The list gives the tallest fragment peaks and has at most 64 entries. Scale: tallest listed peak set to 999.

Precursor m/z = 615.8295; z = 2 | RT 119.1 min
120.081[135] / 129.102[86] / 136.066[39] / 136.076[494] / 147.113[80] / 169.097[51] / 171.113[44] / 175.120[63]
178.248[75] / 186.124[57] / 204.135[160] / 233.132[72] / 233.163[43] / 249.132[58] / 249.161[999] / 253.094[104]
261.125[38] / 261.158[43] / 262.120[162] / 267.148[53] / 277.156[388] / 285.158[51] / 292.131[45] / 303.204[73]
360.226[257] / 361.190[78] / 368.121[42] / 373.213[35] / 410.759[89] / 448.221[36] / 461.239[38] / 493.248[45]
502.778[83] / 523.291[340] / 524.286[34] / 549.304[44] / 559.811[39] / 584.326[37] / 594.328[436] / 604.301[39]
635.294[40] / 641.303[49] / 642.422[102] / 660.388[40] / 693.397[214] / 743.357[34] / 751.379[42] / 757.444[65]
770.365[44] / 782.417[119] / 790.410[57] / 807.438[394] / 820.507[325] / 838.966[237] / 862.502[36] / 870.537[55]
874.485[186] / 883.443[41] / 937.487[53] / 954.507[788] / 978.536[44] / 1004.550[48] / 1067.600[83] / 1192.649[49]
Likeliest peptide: YLFNVAYGVGK, confident, 99%
Elemental formula: C60H87N13O15 | Theoretical neutral mass: 1229.6445 Da | Precursor error: -0.0 ppm | Intensity explained: 67% | Bonds covered: 10 of 10 | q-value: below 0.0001 | Protein match: Dehydrogenase/reductase SDR family member 1 (dhs-9, Q9N538) | Location: 165-175 | Organism: Caenorhabditis elegans | Precursor neutral mass: 1229.644 Da | Stretches of unproven order: none
Identified fragments: 120.081 imm(F), 129.102 y1-H2O+, 136.076 imm(Y), 147.113 y1+, 171.113 internal VA, 186.124 y2-H2O+, 204.135 y2+, 249.161 a2+, 261.158 internal LF, 262.120 internal FN, 277.156 b2+, 285.158 internal NVA, 292.131 internal AYG, 303.204 y3+, 360.226 y4+, 361.190 internal FNV, 448.221 internal NVAY, 523.291 y5+, 594.328 y6+, 693.397 y7+, 790.410 y8-NH3+, 807.438 y8+, 937.487 y9-NH3+, 954.507 y9+, 1067.600 y10+

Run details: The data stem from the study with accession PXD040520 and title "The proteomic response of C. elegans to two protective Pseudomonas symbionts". This sample is of Caenorhabditis elegans origin. Sample conditions: material: whole body; genotype: wild type; treatment: Pseudomonas lurida MYb11; time: 12 h post L4 (young adult); medium: peptone-free medium plates. Protease used: trypsin. How were the spectra acquired? On Orbitrap Fusion Lumos, using HCD.